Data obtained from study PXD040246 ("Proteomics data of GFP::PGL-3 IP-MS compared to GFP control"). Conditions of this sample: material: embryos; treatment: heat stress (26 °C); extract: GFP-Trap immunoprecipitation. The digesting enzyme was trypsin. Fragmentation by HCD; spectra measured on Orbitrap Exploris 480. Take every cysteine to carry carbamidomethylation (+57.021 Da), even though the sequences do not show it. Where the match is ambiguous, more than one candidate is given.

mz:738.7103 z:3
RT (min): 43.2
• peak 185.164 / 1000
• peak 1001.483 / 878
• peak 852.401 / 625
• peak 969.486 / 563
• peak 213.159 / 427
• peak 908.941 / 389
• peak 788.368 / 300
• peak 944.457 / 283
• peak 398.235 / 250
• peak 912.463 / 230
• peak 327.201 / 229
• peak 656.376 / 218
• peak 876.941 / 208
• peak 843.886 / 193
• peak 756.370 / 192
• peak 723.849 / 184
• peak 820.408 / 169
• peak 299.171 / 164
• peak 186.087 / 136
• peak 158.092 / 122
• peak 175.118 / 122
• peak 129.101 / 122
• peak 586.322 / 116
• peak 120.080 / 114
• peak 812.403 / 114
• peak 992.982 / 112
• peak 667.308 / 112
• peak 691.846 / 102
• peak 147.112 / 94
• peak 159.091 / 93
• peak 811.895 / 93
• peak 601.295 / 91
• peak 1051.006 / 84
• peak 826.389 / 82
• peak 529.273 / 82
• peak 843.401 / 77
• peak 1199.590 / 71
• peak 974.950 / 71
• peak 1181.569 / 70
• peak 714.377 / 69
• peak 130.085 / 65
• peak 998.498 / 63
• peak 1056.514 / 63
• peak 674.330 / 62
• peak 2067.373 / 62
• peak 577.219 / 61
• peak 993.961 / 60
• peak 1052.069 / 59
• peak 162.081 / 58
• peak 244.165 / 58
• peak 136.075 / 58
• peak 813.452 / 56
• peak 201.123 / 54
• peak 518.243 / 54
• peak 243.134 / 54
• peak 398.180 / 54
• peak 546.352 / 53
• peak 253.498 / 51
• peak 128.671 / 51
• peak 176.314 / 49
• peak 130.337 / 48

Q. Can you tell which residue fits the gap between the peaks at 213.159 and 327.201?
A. The step is 114.042; asparagine (N) has residue mass 114.043 and matches it.

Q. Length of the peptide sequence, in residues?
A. Length: 19 residues.

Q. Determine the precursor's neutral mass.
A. A neutral mass of 2213.109 Da follows from (m/z − 1.00728) × 3.

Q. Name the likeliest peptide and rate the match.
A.
* LVNALQELM(+15.99)ENTADEPVRR [high, 99%]

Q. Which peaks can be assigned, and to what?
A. 158.092: y(1)-NH3 | 175.118: y(1) | 185.164: a(2) | 186.087: int. NA | 213.159: b(2) | 243.134: int. EL | 299.171: int. NAL | 327.201: b(3) | 398.235: b(4) | 529.273: y(9)²⁺ | 656.376: y(5) | 667.308: y(11)²⁺ | 691.846: y(12)-CH4SO²⁺ | 723.849: y(12)²⁺ | 756.370: y(13)-CH4SO²⁺ | 788.368: y(13)²⁺ | 843.401: y(14)-H2O²⁺ | 843.886: y(14)-NH3²⁺ | 852.401: y(14)²⁺ | 876.941: y(15)-CH4SO²⁺ | 908.941: y(15)²⁺ | 912.463: y(16)-CH4SO²⁺ | 944.457: y(16)²⁺ | 969.486: y(17)-CH4SO²⁺ | 1001.483: y(17)²⁺ | 1051.006: y(18)²⁺